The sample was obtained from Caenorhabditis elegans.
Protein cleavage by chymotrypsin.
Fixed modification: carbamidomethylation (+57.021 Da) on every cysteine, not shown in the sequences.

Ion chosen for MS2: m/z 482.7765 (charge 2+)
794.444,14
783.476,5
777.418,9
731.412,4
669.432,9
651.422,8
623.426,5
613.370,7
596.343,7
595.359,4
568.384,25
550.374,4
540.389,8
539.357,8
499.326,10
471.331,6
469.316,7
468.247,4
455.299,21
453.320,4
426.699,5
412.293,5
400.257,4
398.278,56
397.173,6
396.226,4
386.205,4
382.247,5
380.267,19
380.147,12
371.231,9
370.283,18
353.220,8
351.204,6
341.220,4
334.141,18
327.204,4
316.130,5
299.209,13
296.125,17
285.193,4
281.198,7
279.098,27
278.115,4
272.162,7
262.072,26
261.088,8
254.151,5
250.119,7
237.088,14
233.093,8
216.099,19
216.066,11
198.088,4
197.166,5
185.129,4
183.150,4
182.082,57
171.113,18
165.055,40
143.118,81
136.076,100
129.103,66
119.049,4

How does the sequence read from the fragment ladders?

Precursor m/z 482.7765 at 2+ works out to 963.538 Da neutral mass.

Here is the y series, read from the C-terminus and starting from water plus a proton (19.018):
y1 182.082: +163.064 = Y
y2 296.125: +114.043 = N
y3 397.173: +101.048 = T
y 794.444: +397.271 = a stretch that the mass alone does not identify
Final y -> MH+: 170.10 = tentatively A + V, or G + L/I, order unknown

b ladder (N-terminus first), start = proton (1.007):
b2 171.113: +170.106 = tentatively A + V, or G + L/I, order unknown
b3 299.209: +128.096 = K
b4 398.278: +99.069 = V
b5 455.299: +57.021 = G
b6 568.384: +113.085 = L/I
b7 669.432: +101.048 = T
b8 783.476: +114.044 = N
Interval from the last b ion to the full peptide (MH+ less H2O): 163.06 = Y

Sequence with mass gaps: {170.106}KVGLTNY. Leu and Ile weigh the same, so both are written L.

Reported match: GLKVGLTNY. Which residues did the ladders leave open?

GL weighs 170.106, for the gap of 170.106.
Calculated mass 963.539 Da; observed 963.538 Da.

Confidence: 0.99
Marked peaks:
136.076: Imm-Y
143.118: a2
171.113: b2
182.082: y1
198.088: internal TN-H2O
216.099: internal TN
254.151: internal GLT-H2O
272.162: internal GLT
278.115: y2-H2O
279.098: y2-NH3
281.198: b3-H2O
285.193: internal KVG
296.125: y2
299.209: b3
370.283: a4
371.231: internal VGLT
380.147: y3-NH3
380.267: b4-H2O
386.205: internal GLTN
397.173: y3
398.278: b4
455.299: b5
540.389: a6
550.374: b6-H2O
568.384: b6
651.422: b7-H2O
669.432: b7
777.418: y7-NH3
783.476: b8
794.444: y7